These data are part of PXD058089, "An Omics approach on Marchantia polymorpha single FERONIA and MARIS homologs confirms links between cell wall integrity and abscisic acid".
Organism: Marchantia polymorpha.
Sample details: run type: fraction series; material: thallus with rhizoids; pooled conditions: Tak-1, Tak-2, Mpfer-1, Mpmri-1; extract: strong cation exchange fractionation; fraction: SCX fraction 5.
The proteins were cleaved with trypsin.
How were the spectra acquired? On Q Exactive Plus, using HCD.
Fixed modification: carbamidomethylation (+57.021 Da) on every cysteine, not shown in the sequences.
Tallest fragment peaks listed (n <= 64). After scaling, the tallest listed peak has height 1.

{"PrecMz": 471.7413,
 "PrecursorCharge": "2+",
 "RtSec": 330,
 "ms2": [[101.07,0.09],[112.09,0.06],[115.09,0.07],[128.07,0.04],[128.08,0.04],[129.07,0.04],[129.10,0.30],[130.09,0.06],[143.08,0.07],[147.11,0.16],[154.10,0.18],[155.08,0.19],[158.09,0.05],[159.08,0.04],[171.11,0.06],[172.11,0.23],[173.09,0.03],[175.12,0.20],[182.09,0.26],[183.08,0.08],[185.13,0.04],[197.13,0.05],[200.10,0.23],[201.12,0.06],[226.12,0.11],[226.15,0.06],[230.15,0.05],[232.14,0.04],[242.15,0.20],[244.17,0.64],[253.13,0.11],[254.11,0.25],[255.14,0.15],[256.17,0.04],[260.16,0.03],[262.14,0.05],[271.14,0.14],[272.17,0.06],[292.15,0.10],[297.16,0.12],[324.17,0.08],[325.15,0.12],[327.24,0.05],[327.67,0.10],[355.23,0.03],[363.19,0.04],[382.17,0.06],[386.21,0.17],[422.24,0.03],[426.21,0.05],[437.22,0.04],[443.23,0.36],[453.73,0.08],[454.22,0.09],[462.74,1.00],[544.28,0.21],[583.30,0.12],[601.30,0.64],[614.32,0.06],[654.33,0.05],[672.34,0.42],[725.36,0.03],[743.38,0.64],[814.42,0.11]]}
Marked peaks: 175.12 [y_1 +R], 232.14 [y_2 +G], 386.21 [y_4 +PG], 443.23 [y_5 +G], 544.28 [y_6 +T], 601.30 [y_7 +G], 672.34 [y_8 +A], 743.38 [y_9 +A], 814.42 [y_10 +A], 200.10 [b_2 +QA], 271.14 [b_3 +A], 158.09 [y_1-17], 426.21 [y_5-17], 583.30 [y_7-18], 292.15 [y_7-18^2+], 327.67 [y_8-18^2+], 725.36 [y_9-18], 363.19 [y_9-18^2+], 182.09 [b_2-18], 183.08 [b_2-17], 253.13 [b_3-18], 254.11 [b_3-17], 324.17 [b_4-18], 325.15 [b_4-17], 382.17 [b_5-17], 101.07 [a_1], 172.11 [a_2], 462.74 [parent-18^2+], 115.09 [int(AA-28)], 129.07 [int(AG)], 143.08 [int(AA)], 155.08 [int(GP)], 159.08 [int(GT)], 112.09 [immonium R-17]
Peptide matches:
1) QAAAGTGPGGR (very strong, 99%)
Mods: none
Calculated monoisotopic mass: 941.4679 Da
Backbone bonds with an ion: 9 of 10
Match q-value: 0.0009
Source protein: Clu domain-containing protein (Mp_6g08800, A0AAF6BQ08)
Position in protein: 1337-1347
Termini: one end was not made by the enzyme
Order not shown by the fragments: P8-G9